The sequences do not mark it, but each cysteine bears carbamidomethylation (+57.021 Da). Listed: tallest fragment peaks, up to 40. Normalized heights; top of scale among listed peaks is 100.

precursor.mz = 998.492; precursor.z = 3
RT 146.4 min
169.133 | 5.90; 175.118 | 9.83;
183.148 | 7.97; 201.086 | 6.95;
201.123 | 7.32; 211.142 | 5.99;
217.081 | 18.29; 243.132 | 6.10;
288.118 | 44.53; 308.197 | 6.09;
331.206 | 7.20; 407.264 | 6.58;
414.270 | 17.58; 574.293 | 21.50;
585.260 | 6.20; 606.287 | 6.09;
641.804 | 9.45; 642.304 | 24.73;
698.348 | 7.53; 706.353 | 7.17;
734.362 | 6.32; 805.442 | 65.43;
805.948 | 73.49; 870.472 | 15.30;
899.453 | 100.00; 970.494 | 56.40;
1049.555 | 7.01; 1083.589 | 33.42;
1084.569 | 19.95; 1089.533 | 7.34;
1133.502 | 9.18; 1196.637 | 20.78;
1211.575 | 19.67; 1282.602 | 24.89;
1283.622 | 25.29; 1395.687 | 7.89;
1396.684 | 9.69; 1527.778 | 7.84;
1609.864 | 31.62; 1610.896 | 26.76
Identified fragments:
175.118	y1+
574.293	y5+
899.453	y8+
970.494	y9+
1211.575	b11+
606.287	b11++
1282.602	b12+
641.804	b12++
1395.687	b13+
698.348	b13++
1396.684	b13+ M+1
Possible sequences:
* AGEQFEAHDLLALAEDSLLAPLDAEAQR, 0.90
Formula: C130H205N35O46
Calculated mass: 2992.4778 Da
Intensity explained: 34%
Backbone bonds with an ion: 7 of 27
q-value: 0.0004
Source protein: TIGR01620 family protein (SPO3140, Q5LNR3)
Location: 168-195
Stretches of unproven order: A1-L11, A14-L19, P21-D23, A24-Q27

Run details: Species listed for the study: Alteromonas macleodii and Ruegeria pomeroyi DSS-3. The protein sample was treated with trypsin for digestion. MS instrument: Orbitrap Fusion.